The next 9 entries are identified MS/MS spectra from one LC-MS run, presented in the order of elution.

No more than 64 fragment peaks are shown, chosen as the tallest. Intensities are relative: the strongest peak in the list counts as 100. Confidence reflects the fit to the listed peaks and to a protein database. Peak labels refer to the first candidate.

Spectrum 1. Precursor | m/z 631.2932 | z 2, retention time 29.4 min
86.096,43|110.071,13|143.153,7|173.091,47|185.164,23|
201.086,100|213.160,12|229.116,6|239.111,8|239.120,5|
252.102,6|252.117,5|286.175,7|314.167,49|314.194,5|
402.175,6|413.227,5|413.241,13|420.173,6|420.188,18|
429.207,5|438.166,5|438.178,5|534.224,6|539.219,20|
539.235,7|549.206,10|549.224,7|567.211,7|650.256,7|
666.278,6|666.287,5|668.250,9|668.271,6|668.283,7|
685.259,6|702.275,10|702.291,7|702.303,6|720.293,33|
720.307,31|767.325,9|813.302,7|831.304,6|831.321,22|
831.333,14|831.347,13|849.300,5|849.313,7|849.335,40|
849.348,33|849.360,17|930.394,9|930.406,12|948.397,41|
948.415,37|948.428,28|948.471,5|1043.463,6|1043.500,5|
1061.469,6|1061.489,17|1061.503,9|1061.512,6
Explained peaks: 420.188 y3+, 534.224 y4+, 720.293 y6+, 849.335 y7+, 948.397 y8+, 1061.489 y9+, 201.086 b2+, 314.167 b3+, 413.241 b4+, 402.175 y3-H2O+, 702.291 y6-H2O+, 831.321 y7-H2O+, 930.394 y8-H2O+, 1043.463 y9-H2O+, 173.091 a2+, 286.175 a3+, 185.164 internal-IV-CO, 213.160 internal-IV, 229.116 internal-VE, 239.111 internal-HT, 86.096 immonium L/I, 110.071 immonium H
Peptide call: AEIVEGENHTY, probability 99%
Mods: none

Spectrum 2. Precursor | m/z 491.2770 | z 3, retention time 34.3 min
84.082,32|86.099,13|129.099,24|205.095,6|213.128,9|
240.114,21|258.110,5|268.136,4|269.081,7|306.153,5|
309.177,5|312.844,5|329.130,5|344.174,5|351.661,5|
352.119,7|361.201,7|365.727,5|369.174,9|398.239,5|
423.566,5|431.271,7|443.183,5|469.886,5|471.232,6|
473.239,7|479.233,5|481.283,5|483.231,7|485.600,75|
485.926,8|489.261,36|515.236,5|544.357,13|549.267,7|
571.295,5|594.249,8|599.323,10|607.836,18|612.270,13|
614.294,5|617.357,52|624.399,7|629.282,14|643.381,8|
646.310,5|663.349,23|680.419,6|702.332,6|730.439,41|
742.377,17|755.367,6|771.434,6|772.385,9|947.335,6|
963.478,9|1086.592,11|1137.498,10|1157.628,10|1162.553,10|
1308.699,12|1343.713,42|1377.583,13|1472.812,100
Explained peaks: 205.095 y1+, 361.201 y2+, 489.261 y3+, 617.357 y4+, 309.177 y4++, 730.439 y5+, 365.727 y5++, 1086.592 y8+, 607.836 y9++, 1343.713 y10+, 515.236 b4+, 629.282 b5+, 742.377 b6+, 344.174 y2-NH3+, 599.323 y9-NH3++, 663.349 y10-H2O++, 369.174 b3-NH3+, 612.270 b5-NH3+, 485.600 parent-NH3+++, 258.110 internal-EQ, 84.082 immonium K-NH3, 86.099 immonium L/I
Peptide call: KEQENLLKQRW, probability 99%
Mods: none

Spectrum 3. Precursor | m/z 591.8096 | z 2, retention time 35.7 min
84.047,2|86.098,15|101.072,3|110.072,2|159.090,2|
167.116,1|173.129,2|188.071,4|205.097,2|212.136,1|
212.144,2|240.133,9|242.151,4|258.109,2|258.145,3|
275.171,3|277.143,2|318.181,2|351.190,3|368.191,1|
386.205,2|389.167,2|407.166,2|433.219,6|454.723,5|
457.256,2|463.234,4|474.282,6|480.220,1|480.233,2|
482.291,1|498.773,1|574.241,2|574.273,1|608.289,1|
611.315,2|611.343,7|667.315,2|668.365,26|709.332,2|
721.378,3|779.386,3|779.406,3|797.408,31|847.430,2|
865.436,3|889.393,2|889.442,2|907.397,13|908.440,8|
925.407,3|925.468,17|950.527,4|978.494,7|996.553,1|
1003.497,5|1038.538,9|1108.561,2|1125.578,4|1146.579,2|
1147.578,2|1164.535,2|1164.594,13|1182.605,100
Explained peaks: 205.097 y1+, 318.181 y2+, 474.282 y3+, 611.343 y4+, 668.365 y5+, 797.408 y6+, 925.468 y7+, 463.234 y7++, 1038.538 y8+, 1125.578 y9+, 258.145 b3+, 386.205 b4+, 709.332 b7+, 865.436 b8+, 433.219 b8++, 457.256 y3-NH3+, 779.386 y6-H2O+, 908.440 y7-NH3+, 454.723 y7-NH3++, 1108.561 y9-NH3+, 240.133 b3-H2O+, 368.191 b4-H2O+, 847.430 b8-H2O+, 1182.605 parent+, 242.151 internal-LQ, 258.109 internal-QE, 351.190 internal-GHR, 480.233 internal-EGHR, 86.098 immonium L/I, 101.072 immonium Q, 110.072 immonium H, 159.090 immonium W
Peptide call: GSLQEGHRLW, probability 99%
Mods: none

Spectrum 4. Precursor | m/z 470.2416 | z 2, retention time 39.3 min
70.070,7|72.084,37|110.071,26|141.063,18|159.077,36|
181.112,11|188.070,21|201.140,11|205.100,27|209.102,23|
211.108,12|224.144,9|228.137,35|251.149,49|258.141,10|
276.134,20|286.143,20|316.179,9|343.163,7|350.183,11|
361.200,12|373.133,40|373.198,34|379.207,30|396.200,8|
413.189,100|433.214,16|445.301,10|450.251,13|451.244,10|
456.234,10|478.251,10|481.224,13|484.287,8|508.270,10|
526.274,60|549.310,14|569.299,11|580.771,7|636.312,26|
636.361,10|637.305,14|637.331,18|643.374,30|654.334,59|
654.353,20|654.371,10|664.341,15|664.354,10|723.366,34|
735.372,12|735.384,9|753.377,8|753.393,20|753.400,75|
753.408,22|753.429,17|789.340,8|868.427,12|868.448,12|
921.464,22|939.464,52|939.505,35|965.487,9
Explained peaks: 205.100 y1+, 276.134 y2+, 413.189 y3+, 526.274 y4+, 654.334 y5+, 753.408 y6+, 868.427 y7+, 286.143 b3+, 664.341 b6+, 735.384 b7+, 508.270 y4-H2O+, 637.305 y5-NH3+, 159.077 a2+, 258.141 a3+, 939.464 parent+, 343.163 internal-DVQ, 379.207 internal-QLH, 110.071 immonium H
Peptide call: ADVQLHAW, probability 99%
Mods: none

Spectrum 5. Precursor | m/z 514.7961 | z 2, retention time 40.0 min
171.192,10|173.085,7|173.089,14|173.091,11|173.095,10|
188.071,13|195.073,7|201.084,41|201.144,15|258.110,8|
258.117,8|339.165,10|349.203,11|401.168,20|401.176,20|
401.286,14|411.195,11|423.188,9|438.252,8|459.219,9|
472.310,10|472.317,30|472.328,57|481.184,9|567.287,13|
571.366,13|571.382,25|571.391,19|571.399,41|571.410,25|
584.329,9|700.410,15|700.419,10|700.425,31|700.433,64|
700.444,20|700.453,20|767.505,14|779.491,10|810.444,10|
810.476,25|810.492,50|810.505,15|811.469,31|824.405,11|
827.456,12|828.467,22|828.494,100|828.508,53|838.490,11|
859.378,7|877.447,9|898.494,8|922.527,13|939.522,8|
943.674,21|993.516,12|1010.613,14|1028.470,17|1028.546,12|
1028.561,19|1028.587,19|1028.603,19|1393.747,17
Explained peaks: 401.286 y3+, 472.328 y4+, 571.391 y5+, 700.433 y6+, 828.494 y7+, 201.084 b2+, 810.476 y7-H2O+, 811.469 y7-NH3+, 939.522 y8-H2O+, 173.091 a2+
Peptide call: AEQEVARLL, probability 99%
Mods: none

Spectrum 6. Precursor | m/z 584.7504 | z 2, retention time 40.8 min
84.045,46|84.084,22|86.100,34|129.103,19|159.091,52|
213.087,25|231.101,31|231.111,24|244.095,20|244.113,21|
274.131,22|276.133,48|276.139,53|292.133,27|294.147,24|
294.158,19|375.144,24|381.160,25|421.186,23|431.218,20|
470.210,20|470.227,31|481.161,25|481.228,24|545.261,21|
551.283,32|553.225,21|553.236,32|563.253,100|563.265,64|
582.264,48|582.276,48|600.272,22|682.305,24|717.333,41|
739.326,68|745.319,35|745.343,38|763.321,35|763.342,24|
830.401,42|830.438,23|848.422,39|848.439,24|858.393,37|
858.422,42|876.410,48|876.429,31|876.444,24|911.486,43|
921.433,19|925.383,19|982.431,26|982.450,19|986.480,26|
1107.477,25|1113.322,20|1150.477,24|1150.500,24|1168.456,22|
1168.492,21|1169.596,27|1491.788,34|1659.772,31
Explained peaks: 682.305 y5+, 739.326 y6+, 982.431 y8+, 244.095 b3+, 1168.492 parent+, 84.045 immonium E-H2O, 159.091 immonium W
Peptide call: GEGWGPHQDW, probability 90%
Mods: none

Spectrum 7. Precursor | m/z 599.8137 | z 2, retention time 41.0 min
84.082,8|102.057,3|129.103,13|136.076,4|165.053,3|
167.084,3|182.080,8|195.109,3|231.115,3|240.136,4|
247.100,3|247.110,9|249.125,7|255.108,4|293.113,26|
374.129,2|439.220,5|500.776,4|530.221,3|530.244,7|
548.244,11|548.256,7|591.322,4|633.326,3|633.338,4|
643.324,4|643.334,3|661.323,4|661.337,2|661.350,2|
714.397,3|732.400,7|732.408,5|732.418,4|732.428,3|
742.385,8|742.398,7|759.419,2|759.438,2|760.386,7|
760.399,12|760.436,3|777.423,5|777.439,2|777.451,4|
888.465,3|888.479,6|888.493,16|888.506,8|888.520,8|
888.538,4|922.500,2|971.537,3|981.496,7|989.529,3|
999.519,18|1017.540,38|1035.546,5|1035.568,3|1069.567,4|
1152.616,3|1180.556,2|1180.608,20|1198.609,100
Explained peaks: 182.080 y1+, 439.220 y3+, 922.500 y7+, 1069.567 y8+, 548.244 b4+, 661.337 b5+, 760.399 b6+, 888.493 b7+, 1017.540 b8+, 293.113 y2-H2O+, 374.129 b3-H2O+, 530.244 b4-H2O+, 643.324 b5-H2O+, 742.385 b6-H2O+, 999.519 b8-H2O+, 249.125 a2+, 633.338 a5+, 732.408 a6+, 1198.609 parent+, 84.082 immonium K-NH3, 136.076 immonium Y
Peptide call: EFDRLVKEY, probability 99%
Mods: none

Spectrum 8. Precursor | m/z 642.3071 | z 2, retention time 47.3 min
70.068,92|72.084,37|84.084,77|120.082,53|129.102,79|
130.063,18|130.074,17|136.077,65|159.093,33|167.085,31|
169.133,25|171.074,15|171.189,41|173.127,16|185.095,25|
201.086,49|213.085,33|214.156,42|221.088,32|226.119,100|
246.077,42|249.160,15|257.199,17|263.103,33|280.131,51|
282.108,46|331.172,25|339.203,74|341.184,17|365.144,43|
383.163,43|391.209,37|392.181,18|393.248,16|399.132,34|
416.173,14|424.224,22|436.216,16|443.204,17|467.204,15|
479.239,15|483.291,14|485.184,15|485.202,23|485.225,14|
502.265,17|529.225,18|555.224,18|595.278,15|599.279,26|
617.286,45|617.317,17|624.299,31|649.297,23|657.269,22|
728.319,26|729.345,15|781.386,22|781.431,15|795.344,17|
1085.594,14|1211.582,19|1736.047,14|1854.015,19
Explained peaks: 280.131 y2+, 781.386 y6+, 201.086 b2+, 416.173 b4+, 728.319 b7+, 263.103 y2-NH3+, 485.202 b5-H2O+, 339.203 internal-PQL, 502.265 internal-PQLY, 120.082 immonium F, 136.077 immonium Y
Peptide call: AEQSSPQLYNF, probability 99%
Mods: none

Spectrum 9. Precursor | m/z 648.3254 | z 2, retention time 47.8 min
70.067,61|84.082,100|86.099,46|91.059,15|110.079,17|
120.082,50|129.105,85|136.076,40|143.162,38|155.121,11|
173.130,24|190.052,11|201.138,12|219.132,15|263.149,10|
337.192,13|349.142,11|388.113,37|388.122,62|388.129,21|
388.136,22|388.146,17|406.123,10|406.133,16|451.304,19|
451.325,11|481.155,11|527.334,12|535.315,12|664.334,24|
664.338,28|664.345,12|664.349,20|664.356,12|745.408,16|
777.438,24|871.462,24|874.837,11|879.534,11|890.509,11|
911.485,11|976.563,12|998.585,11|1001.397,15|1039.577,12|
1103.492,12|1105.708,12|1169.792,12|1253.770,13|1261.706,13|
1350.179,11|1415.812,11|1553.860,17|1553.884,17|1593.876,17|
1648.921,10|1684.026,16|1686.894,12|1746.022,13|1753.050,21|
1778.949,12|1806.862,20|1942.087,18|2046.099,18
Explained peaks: 664.338 y5+, 777.438 y6+, 890.509 y7+, 406.123 b3+, 388.113 b3-H2O+, 86.099 immonium L/I, 120.082 immonium F
Peptide call: EEM(ox)LLEVNRF, probability 90%
Mods: oxidation on M3

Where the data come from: Organism of origin: Homo sapiens. The workflow contained no protease digestion step. What were the spectra measured on? TripleTOF 5600.